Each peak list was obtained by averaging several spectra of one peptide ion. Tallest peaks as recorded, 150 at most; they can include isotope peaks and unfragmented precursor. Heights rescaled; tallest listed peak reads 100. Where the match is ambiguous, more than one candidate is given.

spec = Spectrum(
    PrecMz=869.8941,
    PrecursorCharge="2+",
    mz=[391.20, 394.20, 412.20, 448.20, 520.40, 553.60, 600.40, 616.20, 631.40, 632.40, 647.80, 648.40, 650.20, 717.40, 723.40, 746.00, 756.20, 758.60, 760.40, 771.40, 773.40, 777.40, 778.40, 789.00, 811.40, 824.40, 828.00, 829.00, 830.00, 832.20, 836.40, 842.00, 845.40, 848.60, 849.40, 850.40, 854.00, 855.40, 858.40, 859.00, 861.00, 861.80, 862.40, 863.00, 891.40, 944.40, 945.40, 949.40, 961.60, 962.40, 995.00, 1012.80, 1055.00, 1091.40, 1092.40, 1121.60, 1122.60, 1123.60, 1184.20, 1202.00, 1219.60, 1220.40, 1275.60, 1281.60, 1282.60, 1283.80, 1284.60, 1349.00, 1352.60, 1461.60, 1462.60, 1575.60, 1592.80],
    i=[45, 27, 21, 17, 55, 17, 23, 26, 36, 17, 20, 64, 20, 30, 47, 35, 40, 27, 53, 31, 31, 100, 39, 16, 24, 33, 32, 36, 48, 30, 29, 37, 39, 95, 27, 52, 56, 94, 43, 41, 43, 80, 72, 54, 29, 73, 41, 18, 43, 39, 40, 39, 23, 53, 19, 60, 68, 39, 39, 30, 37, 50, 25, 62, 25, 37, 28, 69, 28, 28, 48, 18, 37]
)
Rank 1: GSIEAC[Carbamidomethyl]C[Carbamidomethyl]LAEQEIMK
Reliability: very strong
Not ruled out: none found
PTMs: carbamidomethylation on C6 and carbamidomethylation on C7
Molecular formula: C70H119N19O26S3
Monoisotopic mass: 1737.7736 Da
Explained intensity: 31%
Bonds covered: 11 of 14
From protein: Insulin-like growth factor 2 mRNA-binding protein 1 (igf2bp1, Q08CK7)
Organism: Danio rerio
What each peak is:
777.40  y6
848.60  y7
648.40  y5
1281.60  y10
1121.60  y9
520.40  y4
1091.40  b10
391.20  y3
861.00  prec-H2O++
961.60  y8
1219.60  b11
1592.80  b14
891.40  b8
1461.60  b13
1352.60  y11
849.40  y7 13C
1282.60  y10 13C
600.40  b6-H2O
1092.40  b10 13C
1575.60  b14-NH3
789.00  y13-H2O++

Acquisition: organism=Danio rerio. Peptide fragmentation: CID. Fragment m/z values are accurate only to about 0.5.